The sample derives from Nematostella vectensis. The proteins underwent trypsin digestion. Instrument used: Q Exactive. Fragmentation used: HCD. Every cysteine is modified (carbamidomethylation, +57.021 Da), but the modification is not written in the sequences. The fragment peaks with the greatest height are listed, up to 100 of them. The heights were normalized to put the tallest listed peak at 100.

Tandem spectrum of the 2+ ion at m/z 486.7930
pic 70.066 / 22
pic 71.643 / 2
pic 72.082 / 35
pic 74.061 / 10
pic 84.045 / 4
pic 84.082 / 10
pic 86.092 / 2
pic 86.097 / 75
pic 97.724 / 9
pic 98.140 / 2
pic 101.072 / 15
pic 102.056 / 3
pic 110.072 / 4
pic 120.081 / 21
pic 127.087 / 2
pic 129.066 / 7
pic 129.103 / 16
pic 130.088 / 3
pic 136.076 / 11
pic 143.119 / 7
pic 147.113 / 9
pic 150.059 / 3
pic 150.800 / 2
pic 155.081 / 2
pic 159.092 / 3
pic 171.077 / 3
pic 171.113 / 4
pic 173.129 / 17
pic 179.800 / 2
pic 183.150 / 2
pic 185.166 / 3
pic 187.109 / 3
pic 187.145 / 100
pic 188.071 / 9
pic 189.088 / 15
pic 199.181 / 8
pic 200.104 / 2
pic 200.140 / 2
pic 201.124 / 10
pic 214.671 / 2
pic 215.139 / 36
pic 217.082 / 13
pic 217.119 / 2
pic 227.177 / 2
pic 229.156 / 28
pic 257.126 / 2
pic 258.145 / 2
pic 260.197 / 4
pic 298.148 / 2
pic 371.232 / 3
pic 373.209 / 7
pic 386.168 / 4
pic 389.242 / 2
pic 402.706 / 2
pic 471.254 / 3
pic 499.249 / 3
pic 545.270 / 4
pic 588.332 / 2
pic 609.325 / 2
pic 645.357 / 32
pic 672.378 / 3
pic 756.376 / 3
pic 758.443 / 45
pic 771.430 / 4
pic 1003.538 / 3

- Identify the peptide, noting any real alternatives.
  TLLGAQEIK
Assignment confidence: almost certain, 99%

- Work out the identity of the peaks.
  147.113 (y1), 260.197 (y2), 389.242 (y3), 588.332 (y5), 645.357 (y6), 758.443 (y7), 215.139 (b2), 129.103 (y1-H2O), 130.088 (y1-NH3), 371.232 (y3-H2O), 74.061 (a1), 187.145 (a2), 129.066 (int. GA), 143.119 (int. LG-CO), 171.113 (int. LG), 199.181 (int. LL-CO), 200.104 (int. AQ), 227.177 (int. LL), 257.126 (int. GAQ), 386.168 (int. GAQE), 84.045 (Imm-E-H2O), 84.082 (Imm-K-NH3), 86.097 (Imm-L/I), 101.072 (Imm-Q), 102.056 (Imm-E)

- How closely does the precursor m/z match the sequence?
  The mass error is +6.5 ppm, as the calculated m/z is 486.7898.